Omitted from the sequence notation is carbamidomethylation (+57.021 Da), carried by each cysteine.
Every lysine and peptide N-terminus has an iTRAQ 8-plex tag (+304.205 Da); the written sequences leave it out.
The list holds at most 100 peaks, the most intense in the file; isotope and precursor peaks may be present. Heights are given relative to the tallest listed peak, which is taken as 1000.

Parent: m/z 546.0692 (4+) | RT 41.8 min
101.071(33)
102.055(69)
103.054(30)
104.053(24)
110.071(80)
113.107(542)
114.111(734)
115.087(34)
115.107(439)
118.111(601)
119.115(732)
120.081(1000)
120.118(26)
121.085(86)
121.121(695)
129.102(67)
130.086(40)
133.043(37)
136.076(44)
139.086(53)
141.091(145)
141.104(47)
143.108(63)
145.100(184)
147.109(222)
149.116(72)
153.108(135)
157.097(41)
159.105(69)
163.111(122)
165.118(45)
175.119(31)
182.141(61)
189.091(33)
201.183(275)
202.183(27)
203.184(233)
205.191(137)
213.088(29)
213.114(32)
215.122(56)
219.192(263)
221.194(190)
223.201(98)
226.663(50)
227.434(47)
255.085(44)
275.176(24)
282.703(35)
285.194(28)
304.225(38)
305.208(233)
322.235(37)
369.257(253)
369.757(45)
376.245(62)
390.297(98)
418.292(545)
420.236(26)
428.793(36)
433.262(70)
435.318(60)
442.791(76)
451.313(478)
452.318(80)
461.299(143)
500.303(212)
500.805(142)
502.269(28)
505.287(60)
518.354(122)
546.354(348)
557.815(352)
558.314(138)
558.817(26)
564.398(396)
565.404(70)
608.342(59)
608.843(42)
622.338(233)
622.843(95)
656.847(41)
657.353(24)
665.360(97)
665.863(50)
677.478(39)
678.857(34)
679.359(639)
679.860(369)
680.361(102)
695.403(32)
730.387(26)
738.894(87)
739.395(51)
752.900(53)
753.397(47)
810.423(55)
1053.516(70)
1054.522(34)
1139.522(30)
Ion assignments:
* 114.111 = reporter ion
* 119.115 = reporter ion
* 121.121 = reporter ion
* 679.359 = b6 2+
* 118.111 = reporter ion
* 113.107 = reporter ion
* 451.313 = y1
* 115.107 = reporter ion
* 564.398 = y2
* 679.860 = b6 2+ iso1
* 557.815 = b4 2+
* 369.257 = b1 2+
* 305.208 = cleaved tag
* 622.338 = b5 2+
* 500.303 = b3 2+
* 500.805 = b3 2+ iso1
* 558.314 = b4 2+ iso1
* 680.361 = b6 2+ iso2
* 622.843 = b5 2+ iso1
* 452.318 = y1 iso1
* 442.791 = b2 2+
* 565.404 = y2 iso1
* 102.055 = E immonium
* 752.900 = b7 2+
* 753.397 = b7 2+ iso1
* 369.757 = b1 2+ iso1
* 677.478 = y3
* 282.703 = y2 2+
* 120.118 = reporter ion
* 558.817 = b4 2+ iso2
Top hit: KFDDENFILK (confident)
PTMs: only the fixed ones | Formula: C80[13C]21H161N22[15N]3O27 | Calculated monoisotopic mass: 2180.2609 Da | Bonds covered: 9 of 9 | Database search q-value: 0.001 | Observed mass: 2180.248 Da | Order not shown by the fragments: none

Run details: Sample species: Capra hircus. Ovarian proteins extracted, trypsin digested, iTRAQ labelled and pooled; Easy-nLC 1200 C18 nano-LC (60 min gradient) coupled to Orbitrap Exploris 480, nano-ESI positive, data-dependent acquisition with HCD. Recorded for this sample: strain: Anhui white goat; material: ovary; itraq mix: prepubertal and pubertal ovaries. The proteins underwent trypsin digestion.